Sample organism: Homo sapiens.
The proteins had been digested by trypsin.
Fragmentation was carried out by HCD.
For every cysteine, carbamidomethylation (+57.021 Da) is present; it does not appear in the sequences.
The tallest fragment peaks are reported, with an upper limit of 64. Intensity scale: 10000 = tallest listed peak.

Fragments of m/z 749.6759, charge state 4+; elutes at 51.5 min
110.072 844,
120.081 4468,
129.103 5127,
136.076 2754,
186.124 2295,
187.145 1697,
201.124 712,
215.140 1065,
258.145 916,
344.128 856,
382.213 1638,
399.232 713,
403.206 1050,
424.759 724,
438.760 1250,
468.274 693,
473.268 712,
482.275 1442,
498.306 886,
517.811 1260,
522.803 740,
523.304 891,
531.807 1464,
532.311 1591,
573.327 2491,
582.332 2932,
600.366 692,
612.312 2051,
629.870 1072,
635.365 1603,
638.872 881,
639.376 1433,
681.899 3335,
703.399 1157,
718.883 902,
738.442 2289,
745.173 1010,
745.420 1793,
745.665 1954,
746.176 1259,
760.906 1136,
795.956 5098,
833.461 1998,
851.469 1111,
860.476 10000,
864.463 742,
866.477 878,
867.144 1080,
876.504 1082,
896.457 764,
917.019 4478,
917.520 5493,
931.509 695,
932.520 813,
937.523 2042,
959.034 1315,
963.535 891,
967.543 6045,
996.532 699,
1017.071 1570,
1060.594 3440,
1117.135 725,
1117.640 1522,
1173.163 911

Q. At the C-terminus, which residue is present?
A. Lysine (K)

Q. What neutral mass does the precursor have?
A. By the relation M = (m/z − 1.00728) × 4, M is 2994.674 Da.

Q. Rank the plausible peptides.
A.
1. GKNVVHQLSVTLEDLYNGVTKKLALQK	90%

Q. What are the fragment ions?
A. 600.366 = y11++, 681.899 = y12++, 738.442 = y13++, 795.956 = y14++, 860.476 = y15++, 917.019 = y16++, 967.543 = y17++, 1017.071 = y18++, 1060.594 = y19++, 1117.135 = y20++, 833.461 = y22+++, 866.477 = y23+++, 937.523 = y25+++, 186.124 = b2, 399.232 = b4, 498.306 = b5, 635.365 = b6, 382.213 = b7++, 876.504 = b8, 438.760 = b8++, 963.535 = b9, 482.275 = b9++, 531.807 = b10++, 582.332 = b11++, 638.872 = b12++, 703.399 = b13++, 760.906 = b14++, 129.103 = y1-H2O, 258.145 = y2-NH3, 851.469 = y15-H2O++, 959.034 = y17-NH3++, 473.268 = b9-H2O++, 522.803 = b10-H2O++, 573.327 = b11-H2O++, 629.870 = b12-H2O++, 745.173 = precursor-H2O++++, 745.420 = precursor-NH3++++, 187.145 = int. TL-CO, 201.124 = int. LS, 215.140 = int. TL, 110.072 = imm. H, 136.076 = imm. Y, 523.304 = b10-H2O++ 13C, 532.311 = b10++ 13C, 745.665 = precursor-NH3++++ 13C, 917.520 = y16++ 13C, 1117.640 = y20++ 13C